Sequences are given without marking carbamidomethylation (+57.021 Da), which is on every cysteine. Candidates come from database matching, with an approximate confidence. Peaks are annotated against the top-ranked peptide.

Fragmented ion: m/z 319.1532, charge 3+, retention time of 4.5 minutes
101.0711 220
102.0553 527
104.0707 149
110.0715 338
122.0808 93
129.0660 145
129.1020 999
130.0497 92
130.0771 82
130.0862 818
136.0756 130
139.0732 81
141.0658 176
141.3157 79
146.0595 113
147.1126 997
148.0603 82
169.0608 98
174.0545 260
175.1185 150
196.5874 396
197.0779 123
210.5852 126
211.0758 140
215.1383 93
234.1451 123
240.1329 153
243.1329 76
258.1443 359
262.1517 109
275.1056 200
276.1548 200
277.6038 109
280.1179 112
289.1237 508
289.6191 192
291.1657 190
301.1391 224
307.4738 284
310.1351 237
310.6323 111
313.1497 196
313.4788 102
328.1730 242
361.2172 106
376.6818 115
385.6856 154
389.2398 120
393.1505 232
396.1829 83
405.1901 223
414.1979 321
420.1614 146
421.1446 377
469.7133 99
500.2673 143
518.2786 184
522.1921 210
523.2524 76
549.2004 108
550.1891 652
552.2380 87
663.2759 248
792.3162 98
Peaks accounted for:
* 147.1126 = y1 +K
* 276.1548 = y2 +E
* 389.2398 = y3 +L
* 518.2786 = y4 +E
* 328.1730 = y5 2+ +H
* 385.6856 = y6 2+ +D
* 414.1979 = y7 2+ +G
* 129.1020 = y1-H2O
* 130.0862 = y1-NH3
* 258.1443 = y2-H2O
* 500.2673 = y4-H2O
* 376.6818 = y6-H2O 2+
* 405.1901 = y7-H2O 2+
* 169.0608 = b2-NH3
* 420.1614 = b4-H2O
* 421.1446 = b4-NH3
* 210.5852 = b4-H2O 2+
* 211.0758 = b4-NH3 2+
* 549.2004 = b5-H2O
* 550.1891 = b5-NH3
* 275.1056 = b5-H2O 2+
* 663.2759 = b6-NH3
* 792.3162 = b7-NH3
* 101.0711 = a1
* 313.1497 = prec-H2O 3+
* 313.4788 = prec-NH3 3+
* 215.1383 = internal EL-CO
* 243.1329 = internal EL
* 102.0553 = imm. E
* 110.0715 = imm. H
Candidate: QGDHELEK
Estimated confidence: confident, 99%
Calculated mass: 954.4407 Da
Precursor mass error: -3.0 ppm
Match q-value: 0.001
Protein match: CHCH domain-containing protein (AXG93_2490s1440, A0A176W6K6)
Protein positions: 117-124
Observed mass: 954.438 Da
Stretches of unproven order: none

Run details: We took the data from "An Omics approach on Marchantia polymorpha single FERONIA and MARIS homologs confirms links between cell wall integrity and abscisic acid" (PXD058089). The material is from Marchantia polymorpha. Experimental condition: run type: fraction series; material: thallus with rhizoids; pooled conditions: Tak-1, Tak-2, Mpfer-1, Mpmri-1; extract: strong cation exchange fractionation; fraction: SCX fraction 6. Proteolysis: trypsin. Mass spectrometer Q Exactive Plus, fragmentation HCD.